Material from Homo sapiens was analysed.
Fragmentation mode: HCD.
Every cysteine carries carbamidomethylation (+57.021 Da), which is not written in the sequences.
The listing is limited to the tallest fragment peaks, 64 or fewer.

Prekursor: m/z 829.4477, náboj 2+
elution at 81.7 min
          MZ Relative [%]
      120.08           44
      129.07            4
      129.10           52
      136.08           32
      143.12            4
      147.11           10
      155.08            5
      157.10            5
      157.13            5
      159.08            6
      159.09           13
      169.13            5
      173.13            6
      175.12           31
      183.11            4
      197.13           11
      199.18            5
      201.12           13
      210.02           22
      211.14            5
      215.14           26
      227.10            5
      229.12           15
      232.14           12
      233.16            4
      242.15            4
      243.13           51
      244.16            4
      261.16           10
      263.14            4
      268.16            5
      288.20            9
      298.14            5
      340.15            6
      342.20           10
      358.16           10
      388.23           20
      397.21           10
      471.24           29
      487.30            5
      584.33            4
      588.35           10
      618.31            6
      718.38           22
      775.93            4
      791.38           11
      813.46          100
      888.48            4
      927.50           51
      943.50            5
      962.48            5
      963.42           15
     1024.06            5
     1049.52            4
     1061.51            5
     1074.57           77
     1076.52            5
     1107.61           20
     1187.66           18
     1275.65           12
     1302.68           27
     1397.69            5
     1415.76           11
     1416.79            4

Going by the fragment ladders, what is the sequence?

The 2+ precursor at m/z 829.4477 corresponds to a neutral mass of 1656.881 Da.

From a start of water plus a proton (19.018), the y ions read from the C-terminal end:
y1 175.12: +156.10 = R
y2 232.14: +57.02 = G
y(n) 388.23: +156.09 = maybe R, or G + V; order not shown
y(n) 487.30: +99.07 = V
y(n) 588.35: +101.05 = T
y(n) 813.46: +225.11 = maybe P + Q; order not shown
y(n) 927.50: +114.04 = N
y(n) 1074.57: +147.07 = F
y(n) 1187.66: +113.09 = L/I
y(n) 1302.68: +115.02 = D
y(n) 1415.76: +113.08 = L/I
Last y ion to whole peptide (MH+): 242.13 = maybe E + L/I, or K + N; order not shown

b series (read from the N-terminus; start 1.007, a proton):
b2 243.13: +242.12 = maybe E + L/I, or K + N; order not shown
b4 471.24: +228.11 = maybe D + L/I, or E + V, or M + P; order not shown
b5 584.33: +113.09 = L/I

From these steps alone: <gap 242.12>LDLFN<gap 225.11>TV<gap 156.09>GR. Each L may be isoleucine.

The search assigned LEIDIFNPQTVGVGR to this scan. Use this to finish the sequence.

242.12 Da is LE, whose residues add up to 242.127.
225.11 Da is PQ, whose residues add up to 225.111.
156.09 Da is GV, whose residues add up to 156.090.
The whole peptide comes to 1656.884 Da, against 1656.881 measured.

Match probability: 0.99
Matched peaks:
F immonium: 120.08
internal VG-CO: 129.10
internal VG: 157.10
internal TV-CO: 173.13
y1: 175.12
internal TV-H2O: 183.11
internal TV: 201.12
a2: 215.14
internal ID: 229.12
y2: 232.14
internal IF-CO: 233.16
b2: 243.13
internal IF: 261.16
internal EID-H2O: 340.15
internal IDI: 342.20
internal EID: 358.16
y4: 388.23
b4: 471.24
y5: 487.30
b5: 584.33
y6: 588.35
y8: 813.46
y9: 927.50
y10: 1074.57
y11: 1187.66
y12: 1302.68
y13: 1415.76